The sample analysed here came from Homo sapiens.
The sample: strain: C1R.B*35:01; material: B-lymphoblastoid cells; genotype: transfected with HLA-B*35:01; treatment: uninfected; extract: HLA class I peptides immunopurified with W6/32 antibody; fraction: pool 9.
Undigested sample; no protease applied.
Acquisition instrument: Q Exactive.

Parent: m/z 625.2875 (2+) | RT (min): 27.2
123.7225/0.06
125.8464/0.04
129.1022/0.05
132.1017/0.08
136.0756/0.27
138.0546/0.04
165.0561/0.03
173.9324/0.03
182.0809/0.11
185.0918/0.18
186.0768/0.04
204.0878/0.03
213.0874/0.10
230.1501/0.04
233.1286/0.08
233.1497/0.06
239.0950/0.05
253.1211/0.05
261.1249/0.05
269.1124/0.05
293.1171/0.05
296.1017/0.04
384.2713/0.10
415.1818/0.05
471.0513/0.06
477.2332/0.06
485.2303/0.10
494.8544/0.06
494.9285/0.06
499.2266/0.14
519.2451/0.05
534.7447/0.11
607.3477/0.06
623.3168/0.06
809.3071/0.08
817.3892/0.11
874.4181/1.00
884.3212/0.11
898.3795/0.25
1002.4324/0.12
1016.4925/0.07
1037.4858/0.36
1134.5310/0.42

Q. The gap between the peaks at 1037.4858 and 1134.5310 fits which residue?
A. The gap comes to 97.0452. The residue that fits is proline (P), residue mass 97.0528.

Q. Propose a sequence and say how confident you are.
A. DPYGGHRDVAY (prob. 99%)

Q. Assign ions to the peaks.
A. y1 182.0809 | y2 253.1211 | y5 623.3168 | y7 817.3892 | y8 874.4181 | y9 1037.4858 | y9++ 519.2451 | y10 1134.5310 | b2 213.0874 | b8 898.3795 | b9++ 499.2266 | b10++ 534.7447 | a2 185.0918 | internal PY-CO 233.1286 | internal PY 261.1249 | immonium Y 136.0756

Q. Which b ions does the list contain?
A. b2, b8, b9 and b10.

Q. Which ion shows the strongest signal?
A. For m/z 874.4181, the assignment is y8: the last 8 residues (GGHRDVAY), charge 1+.

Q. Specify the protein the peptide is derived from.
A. Mediator of RNA polymerase II transcription subunit 13-like (MED13L, Q71F56), residues 1410 to 1420.